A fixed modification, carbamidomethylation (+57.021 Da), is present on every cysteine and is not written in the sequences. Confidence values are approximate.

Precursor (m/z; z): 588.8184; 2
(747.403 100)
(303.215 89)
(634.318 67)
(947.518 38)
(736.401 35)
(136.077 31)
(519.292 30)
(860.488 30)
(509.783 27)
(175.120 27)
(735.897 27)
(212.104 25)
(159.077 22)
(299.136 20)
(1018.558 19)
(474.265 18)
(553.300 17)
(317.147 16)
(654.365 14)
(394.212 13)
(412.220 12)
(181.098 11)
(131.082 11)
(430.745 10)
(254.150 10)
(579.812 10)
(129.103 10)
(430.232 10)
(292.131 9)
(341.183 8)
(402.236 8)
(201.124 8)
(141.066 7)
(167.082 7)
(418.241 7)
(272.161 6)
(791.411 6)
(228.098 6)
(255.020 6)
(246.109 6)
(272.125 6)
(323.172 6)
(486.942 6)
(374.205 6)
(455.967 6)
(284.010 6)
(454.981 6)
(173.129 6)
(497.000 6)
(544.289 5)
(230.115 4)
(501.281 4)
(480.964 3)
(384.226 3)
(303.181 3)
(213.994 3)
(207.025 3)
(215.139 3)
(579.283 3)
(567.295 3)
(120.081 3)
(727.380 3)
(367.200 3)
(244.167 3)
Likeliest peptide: ASASLLDTDKR
ID confidence: confident, 99%
Close rivals: none found
Modified residues: none | Elemental formula: C48H85N15O19 | Bonds covered: 10 of 10 | Protein: Protein AATF (AATF, Q9NY61) | Measured neutral mass: 1175.622 Da | Order not fixed by the main ion series: none
Ions assigned:
131.082,a2
141.066,b2-H2O
159.077,b2
173.129,int. SL-CO
175.120,y1
201.124,int. SL
212.104,b3-H2O
228.098,int. SAS-H2O
230.115,b3
246.109,int. SAS
254.150,int. ASL-H2O
272.161,int. ASL
299.136,b4-H2O
303.215,y2
317.147,b4
374.205,y6(2+)
402.236,a5
412.220,b5-H2O
418.241,y3
430.232,b5
430.745,y7(2+)
474.265,y8(2+)
501.281,y4-H2O
509.783,y9(2+)
519.292,y4
544.289,y10-H2O(2+)
553.300,y10(2+)
579.812,p-H2O(2+)
634.318,y5
747.403,y6
860.488,y7
947.518,y8
1018.558,y9

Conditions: Sample organism: Homo sapiens. Dissociation method: HCD.